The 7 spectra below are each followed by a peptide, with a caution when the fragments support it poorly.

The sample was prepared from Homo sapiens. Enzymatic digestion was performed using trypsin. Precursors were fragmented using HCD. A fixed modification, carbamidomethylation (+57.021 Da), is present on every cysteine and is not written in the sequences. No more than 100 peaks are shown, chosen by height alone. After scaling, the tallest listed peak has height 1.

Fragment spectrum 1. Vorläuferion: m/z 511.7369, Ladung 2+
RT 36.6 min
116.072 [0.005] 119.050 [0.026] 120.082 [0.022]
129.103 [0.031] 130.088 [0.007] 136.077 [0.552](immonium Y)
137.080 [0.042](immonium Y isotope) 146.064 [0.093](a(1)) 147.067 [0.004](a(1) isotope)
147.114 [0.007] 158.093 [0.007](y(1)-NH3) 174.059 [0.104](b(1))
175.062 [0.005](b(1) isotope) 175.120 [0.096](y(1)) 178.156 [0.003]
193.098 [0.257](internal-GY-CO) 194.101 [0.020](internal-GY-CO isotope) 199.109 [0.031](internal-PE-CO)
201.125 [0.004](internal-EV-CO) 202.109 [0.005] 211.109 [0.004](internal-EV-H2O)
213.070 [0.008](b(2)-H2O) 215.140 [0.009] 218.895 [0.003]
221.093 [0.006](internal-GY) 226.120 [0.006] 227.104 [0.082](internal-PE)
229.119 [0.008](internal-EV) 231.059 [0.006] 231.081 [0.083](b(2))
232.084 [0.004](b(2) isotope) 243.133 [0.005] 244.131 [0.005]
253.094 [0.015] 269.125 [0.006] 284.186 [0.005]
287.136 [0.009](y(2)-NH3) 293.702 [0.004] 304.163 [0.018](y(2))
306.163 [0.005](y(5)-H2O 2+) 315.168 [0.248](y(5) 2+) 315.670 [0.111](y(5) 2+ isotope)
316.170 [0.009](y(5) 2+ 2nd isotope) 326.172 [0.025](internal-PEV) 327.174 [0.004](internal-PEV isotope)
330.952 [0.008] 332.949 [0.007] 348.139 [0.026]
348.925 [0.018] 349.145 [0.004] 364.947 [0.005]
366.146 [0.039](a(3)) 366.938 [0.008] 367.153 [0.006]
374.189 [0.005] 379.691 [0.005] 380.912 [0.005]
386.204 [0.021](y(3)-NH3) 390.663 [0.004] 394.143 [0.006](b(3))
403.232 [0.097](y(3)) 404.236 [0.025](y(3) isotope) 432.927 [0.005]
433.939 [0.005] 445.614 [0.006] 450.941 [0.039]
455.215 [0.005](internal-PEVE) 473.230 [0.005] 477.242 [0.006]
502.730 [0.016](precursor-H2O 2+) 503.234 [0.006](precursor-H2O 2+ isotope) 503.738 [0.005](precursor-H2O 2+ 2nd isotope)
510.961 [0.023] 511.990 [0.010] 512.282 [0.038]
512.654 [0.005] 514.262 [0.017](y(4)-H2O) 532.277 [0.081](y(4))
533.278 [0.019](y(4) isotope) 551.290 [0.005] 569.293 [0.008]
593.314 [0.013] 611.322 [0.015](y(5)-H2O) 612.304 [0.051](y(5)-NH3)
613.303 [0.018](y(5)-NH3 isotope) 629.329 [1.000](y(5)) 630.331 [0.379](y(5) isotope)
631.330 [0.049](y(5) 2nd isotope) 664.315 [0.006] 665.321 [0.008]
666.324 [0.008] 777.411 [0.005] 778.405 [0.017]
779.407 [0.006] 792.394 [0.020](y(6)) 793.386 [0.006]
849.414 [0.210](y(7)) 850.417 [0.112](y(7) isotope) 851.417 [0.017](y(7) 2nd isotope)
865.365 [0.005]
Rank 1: (+42.01)-MGYPEVER, very strong, 99%
Modifications: acetylation on the N-terminus
Theoretical neutral mass: 1021.4539 Da
Mass error: +5.2 ppm
Species: Homo sapiens
Order taken from the database: none

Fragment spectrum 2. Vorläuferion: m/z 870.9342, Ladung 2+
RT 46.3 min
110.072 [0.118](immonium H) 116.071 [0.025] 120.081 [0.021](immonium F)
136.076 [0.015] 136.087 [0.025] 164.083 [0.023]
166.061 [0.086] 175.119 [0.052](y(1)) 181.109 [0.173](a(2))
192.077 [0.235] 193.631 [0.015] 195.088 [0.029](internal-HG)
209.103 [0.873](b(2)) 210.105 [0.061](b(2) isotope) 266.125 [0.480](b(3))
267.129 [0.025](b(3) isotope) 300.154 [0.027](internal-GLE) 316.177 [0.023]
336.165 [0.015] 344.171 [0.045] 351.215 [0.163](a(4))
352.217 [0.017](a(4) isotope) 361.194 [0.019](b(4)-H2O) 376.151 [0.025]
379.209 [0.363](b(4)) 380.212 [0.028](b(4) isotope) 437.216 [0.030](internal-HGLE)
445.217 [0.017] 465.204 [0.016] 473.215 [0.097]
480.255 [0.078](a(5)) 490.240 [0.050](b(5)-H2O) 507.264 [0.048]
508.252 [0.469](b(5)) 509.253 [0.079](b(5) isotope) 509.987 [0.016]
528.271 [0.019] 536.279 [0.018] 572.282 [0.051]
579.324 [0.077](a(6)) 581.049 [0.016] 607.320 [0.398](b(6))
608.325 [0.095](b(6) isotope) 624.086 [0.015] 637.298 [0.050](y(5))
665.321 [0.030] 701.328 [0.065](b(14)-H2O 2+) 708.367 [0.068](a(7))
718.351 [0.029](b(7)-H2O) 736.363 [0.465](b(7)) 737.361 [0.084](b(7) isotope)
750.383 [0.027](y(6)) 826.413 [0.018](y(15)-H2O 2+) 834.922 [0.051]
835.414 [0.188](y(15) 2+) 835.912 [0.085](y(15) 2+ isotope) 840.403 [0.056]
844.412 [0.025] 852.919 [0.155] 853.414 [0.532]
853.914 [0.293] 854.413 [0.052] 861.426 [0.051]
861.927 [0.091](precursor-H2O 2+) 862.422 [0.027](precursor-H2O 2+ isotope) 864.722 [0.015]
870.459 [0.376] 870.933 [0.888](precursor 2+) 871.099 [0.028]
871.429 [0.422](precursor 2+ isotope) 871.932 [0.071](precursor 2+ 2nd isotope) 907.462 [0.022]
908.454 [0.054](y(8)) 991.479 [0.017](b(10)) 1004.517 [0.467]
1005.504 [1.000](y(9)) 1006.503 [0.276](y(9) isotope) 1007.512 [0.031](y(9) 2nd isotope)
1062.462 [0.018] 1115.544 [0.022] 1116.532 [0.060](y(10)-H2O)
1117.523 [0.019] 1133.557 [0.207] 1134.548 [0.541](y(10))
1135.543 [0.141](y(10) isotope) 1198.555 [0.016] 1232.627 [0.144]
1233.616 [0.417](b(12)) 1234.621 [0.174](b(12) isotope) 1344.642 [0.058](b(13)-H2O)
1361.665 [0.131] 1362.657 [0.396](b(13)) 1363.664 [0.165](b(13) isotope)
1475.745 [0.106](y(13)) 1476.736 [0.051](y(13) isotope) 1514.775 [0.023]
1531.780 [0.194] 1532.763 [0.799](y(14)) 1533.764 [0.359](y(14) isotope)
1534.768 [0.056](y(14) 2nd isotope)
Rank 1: AHGLEVEPSALEQ(+0.98)GFR, very strong, 99%
Modifications: deamidation on Q13
Theoretical neutral mass: 1739.8479 Da
Mass error: +3.4 ppm
Species: Homo sapiens
Order taken from the database: S9-A10, G14-F15

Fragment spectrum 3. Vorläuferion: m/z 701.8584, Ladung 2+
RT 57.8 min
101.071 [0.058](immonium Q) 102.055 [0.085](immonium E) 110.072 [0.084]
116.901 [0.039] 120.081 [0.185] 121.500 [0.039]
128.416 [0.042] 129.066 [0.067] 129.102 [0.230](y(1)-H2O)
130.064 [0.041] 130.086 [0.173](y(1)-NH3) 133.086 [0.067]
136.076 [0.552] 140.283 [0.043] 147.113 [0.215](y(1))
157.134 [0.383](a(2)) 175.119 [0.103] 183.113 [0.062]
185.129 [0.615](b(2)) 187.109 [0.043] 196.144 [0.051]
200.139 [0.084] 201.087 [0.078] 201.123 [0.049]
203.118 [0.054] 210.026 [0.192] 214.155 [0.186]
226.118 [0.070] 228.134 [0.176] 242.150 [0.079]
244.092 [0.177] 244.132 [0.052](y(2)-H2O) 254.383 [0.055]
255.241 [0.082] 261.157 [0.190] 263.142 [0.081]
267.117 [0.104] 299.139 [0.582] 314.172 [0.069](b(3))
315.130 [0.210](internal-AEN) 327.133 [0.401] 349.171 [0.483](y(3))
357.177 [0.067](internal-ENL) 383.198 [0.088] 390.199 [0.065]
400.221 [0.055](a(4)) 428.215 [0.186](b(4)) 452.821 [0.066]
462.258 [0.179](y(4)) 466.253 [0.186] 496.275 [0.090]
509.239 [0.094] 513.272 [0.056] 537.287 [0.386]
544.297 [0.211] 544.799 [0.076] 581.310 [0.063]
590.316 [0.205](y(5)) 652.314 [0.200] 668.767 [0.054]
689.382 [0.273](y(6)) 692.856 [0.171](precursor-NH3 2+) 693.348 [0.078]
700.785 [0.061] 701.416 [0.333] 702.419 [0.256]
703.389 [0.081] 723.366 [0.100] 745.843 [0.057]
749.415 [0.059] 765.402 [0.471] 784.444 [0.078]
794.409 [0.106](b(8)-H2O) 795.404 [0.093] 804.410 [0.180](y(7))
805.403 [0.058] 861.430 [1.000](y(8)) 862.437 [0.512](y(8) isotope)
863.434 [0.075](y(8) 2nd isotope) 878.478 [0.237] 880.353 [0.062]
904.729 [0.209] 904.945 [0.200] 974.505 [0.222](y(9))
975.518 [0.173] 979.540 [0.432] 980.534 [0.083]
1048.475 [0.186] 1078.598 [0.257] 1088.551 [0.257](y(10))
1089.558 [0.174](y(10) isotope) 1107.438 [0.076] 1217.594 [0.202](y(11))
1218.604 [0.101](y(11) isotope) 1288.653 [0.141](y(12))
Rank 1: IAENLGDVQISDK as its M+1 isotope, strong, 90%
Modifications: none
Theoretical neutral mass: 1400.7147 Da
Species: Homo sapiens
Order taken from the database: S11-D12

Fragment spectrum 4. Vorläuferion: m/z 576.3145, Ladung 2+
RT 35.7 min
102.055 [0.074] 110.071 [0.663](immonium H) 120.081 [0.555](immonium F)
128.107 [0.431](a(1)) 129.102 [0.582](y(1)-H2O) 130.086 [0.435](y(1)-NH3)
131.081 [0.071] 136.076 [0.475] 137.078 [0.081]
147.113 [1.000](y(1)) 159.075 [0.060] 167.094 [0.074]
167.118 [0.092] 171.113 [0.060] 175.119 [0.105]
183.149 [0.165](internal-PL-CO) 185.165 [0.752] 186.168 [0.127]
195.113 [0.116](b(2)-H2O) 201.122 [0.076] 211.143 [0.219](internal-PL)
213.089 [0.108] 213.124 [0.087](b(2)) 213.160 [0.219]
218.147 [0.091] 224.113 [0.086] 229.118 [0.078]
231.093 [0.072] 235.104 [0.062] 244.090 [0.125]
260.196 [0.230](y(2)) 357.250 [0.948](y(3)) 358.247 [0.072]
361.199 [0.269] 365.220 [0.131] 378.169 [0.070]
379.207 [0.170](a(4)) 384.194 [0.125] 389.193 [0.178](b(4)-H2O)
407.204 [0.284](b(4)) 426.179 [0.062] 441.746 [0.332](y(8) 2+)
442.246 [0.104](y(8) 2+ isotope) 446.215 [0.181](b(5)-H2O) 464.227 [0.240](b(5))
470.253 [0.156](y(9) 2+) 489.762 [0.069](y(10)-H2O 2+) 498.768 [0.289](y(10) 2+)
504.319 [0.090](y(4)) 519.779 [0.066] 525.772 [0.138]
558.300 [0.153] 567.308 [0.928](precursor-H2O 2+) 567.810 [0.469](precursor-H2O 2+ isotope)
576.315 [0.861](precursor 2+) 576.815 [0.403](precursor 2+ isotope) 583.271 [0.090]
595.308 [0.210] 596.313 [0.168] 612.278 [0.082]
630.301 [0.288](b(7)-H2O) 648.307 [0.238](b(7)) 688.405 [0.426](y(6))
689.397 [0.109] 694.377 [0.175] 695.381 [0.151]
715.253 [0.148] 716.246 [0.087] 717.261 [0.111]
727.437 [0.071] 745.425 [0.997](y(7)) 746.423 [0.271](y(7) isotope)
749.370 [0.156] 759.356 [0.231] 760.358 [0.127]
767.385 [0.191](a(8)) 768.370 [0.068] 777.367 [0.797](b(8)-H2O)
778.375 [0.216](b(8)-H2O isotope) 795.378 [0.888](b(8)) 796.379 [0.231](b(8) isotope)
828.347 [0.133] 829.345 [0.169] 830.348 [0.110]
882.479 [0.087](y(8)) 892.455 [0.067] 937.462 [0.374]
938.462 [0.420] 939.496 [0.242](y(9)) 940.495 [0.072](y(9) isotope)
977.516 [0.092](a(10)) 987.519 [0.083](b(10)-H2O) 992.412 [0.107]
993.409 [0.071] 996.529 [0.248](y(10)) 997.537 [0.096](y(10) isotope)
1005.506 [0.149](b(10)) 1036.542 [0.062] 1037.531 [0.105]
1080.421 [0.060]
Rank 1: (+42.01)-LGGHGPSFPLK, very strong, 99%
Modifications: acetylation on the N-terminus
Theoretical neutral mass: 1150.6135 Da
Mass error: +0.8 ppm
Species: Homo sapiens
Order taken from the database: P6-S7

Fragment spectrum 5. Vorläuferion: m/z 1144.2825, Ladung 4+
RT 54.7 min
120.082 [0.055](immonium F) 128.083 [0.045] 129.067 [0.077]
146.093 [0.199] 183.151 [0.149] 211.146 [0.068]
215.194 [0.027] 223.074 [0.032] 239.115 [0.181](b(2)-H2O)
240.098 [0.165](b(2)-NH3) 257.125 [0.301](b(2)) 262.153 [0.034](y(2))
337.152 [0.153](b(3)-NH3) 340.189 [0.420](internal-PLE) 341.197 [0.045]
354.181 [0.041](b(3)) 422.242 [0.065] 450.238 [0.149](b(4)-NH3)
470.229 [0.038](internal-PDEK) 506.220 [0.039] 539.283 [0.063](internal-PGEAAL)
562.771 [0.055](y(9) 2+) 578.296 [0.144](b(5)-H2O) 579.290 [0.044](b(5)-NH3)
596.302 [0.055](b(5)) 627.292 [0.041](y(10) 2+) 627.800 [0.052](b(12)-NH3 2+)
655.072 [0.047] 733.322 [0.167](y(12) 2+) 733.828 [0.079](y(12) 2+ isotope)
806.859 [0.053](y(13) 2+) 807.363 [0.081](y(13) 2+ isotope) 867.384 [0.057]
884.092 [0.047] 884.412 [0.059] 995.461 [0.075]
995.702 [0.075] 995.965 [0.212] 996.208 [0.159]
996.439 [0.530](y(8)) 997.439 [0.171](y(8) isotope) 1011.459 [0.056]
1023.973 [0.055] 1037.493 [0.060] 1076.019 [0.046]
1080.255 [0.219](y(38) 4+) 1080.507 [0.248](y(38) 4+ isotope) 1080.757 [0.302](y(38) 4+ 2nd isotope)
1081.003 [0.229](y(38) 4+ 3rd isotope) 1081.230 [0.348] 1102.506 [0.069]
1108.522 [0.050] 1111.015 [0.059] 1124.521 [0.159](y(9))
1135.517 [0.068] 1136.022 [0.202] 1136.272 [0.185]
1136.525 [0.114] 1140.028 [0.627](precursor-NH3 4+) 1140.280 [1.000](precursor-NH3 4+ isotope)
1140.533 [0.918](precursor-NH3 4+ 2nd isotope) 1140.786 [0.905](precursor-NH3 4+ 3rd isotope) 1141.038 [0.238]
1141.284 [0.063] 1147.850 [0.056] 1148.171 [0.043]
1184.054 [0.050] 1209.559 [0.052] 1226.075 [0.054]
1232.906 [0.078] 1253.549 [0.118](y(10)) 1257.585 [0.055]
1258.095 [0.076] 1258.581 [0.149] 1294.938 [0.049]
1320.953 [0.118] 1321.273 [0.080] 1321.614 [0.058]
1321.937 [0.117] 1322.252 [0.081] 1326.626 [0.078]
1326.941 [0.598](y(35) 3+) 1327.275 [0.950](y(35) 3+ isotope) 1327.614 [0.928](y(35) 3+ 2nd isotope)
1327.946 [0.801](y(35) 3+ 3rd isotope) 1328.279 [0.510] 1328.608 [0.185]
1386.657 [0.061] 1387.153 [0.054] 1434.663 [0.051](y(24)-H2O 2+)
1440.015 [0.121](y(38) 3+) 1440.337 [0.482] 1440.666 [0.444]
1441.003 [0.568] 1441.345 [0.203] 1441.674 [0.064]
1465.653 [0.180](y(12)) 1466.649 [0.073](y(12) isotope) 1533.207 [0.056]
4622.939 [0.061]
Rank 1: QQPLEPGEAALHSDSQDGHQMALLNFFFPDEKPYSEEESR, weak, 60%; alternatively something unlisted, weak, 40%

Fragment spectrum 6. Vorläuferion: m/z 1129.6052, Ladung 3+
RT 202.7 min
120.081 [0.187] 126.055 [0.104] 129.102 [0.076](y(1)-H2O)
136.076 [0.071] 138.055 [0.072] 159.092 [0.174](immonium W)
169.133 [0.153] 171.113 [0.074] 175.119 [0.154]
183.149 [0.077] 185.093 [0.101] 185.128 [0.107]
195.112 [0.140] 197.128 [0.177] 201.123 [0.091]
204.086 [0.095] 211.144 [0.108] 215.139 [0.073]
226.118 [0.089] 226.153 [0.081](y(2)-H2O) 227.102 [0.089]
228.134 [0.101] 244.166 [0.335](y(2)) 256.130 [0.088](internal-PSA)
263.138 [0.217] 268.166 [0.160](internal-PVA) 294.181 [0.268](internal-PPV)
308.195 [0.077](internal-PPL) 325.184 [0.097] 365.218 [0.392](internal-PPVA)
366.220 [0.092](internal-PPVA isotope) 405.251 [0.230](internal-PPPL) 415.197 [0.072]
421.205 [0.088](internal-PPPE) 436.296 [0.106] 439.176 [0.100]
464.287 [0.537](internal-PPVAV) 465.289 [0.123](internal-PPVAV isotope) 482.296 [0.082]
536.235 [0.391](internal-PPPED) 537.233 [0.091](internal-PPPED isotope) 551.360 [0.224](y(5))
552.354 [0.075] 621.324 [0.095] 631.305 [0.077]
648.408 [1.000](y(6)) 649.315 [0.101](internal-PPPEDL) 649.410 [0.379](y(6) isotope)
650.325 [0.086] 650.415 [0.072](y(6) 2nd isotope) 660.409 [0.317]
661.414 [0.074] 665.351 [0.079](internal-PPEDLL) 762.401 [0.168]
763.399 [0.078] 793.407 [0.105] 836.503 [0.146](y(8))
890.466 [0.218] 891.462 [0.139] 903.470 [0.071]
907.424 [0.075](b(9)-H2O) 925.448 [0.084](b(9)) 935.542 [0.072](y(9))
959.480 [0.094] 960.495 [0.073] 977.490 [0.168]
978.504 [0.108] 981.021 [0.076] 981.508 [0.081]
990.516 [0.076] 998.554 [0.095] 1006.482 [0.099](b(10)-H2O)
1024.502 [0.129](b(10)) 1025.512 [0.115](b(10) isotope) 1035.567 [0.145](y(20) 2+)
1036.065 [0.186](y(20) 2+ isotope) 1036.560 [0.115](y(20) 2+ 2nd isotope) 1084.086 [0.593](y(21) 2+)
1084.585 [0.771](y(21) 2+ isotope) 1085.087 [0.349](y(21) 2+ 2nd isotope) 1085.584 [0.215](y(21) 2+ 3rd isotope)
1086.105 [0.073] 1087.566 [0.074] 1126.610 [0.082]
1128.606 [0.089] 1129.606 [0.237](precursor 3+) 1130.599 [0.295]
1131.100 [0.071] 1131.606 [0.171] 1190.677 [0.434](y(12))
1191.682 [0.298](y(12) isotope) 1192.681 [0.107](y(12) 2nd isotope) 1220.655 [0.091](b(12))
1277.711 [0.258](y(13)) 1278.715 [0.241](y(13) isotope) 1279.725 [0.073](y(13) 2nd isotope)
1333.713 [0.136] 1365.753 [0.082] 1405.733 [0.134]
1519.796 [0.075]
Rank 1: EAWSSPPVAVPVPPPEDLLQSPSAVSTPPPLPK, strong, 90%
Modifications: none
Theoretical neutral mass: 3385.7810 Da
Mass error: +3.8 ppm
Species: Homo sapiens
Order taken from the database: E1-A9, P11-V12, P14-Q20, P22-A24, S26-T27, P29-L31, P32-K33

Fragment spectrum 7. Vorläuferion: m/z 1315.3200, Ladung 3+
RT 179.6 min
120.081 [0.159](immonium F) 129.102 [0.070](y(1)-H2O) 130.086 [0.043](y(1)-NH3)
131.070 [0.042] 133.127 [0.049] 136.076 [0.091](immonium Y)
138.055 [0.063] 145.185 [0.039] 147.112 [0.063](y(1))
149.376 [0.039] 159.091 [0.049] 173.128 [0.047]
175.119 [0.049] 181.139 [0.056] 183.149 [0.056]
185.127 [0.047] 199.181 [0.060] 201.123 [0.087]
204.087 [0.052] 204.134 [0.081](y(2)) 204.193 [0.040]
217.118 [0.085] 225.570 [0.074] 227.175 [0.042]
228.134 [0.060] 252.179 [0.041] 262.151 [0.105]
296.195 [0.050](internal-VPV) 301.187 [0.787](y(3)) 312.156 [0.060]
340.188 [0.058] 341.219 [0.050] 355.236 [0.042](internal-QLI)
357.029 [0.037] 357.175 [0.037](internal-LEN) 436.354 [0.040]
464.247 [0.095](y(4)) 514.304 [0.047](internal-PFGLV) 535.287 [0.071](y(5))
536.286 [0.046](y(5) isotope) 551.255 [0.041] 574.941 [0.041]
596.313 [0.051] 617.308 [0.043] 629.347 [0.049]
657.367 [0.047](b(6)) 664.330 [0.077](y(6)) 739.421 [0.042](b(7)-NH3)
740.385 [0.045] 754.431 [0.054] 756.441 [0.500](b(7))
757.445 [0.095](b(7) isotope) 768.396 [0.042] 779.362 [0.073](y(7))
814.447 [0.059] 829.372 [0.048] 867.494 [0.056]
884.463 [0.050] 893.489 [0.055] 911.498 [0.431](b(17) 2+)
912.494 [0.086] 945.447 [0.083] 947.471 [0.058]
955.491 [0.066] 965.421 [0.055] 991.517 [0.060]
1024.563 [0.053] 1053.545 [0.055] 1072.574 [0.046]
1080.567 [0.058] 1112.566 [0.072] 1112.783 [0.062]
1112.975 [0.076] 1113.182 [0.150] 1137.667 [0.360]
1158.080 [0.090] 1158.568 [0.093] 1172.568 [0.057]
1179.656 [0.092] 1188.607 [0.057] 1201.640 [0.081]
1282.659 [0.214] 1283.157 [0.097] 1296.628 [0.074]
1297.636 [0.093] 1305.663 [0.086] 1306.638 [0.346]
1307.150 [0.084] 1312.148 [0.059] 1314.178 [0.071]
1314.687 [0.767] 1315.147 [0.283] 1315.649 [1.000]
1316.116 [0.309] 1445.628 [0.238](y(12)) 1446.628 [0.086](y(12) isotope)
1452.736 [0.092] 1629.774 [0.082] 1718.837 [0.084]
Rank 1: KNPFGLVPVLENSQGQLIYESAITCEYLDEAYPGK as its M+1 isotope, strong, 90%
Modifications: only the fixed ones
Theoretical neutral mass: 3941.9397 Da
Species: Homo sapiens
Order taken from the database: K1-L6, P8-L17, I18-I23, T24-L28